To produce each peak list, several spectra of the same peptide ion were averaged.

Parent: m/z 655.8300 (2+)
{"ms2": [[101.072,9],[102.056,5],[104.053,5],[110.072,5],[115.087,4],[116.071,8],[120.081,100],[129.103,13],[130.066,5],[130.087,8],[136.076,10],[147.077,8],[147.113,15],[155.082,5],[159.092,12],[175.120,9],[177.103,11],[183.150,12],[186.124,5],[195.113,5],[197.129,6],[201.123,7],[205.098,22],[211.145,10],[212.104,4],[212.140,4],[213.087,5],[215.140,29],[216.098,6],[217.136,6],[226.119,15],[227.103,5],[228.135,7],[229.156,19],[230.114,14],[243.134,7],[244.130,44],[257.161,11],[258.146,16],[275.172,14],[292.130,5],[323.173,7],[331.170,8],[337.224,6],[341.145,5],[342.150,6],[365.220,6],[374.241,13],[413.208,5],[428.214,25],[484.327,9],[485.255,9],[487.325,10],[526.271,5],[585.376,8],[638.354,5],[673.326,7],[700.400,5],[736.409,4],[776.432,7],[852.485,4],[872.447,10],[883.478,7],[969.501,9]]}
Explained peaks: y1 +K at 147.113, y2 +Q at 275.172, y3 +V at 374.241, y4 +L at 487.325, y6 +AW[Dioxidation] at 776.432, b2 +FG at 205.098, b3 +S at 292.130, y1-H2O at 129.103, y1-NH3 at 130.087, y2-H2O at 257.161, y2-NH3 at 258.146, a2 at 177.103, immonium Q at 101.072, immonium F at 120.081, immonium W at 159.092
Putative peptide: FGSGWAW[Dioxidation]LVQK
Reliability: 90%
Runners-up: FGSGW[Dioxidation]AWLVQK - 5%
Modified residues: dioxidation on W7
Chemical formula: C63H87N15O16
Calculated monoisotopic mass: 1309.6455 Da
Matched intensity: 38%
Bond coverage: 7 of 10

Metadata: The sample derives from Escherichia coli. Fragmentation type: HCD.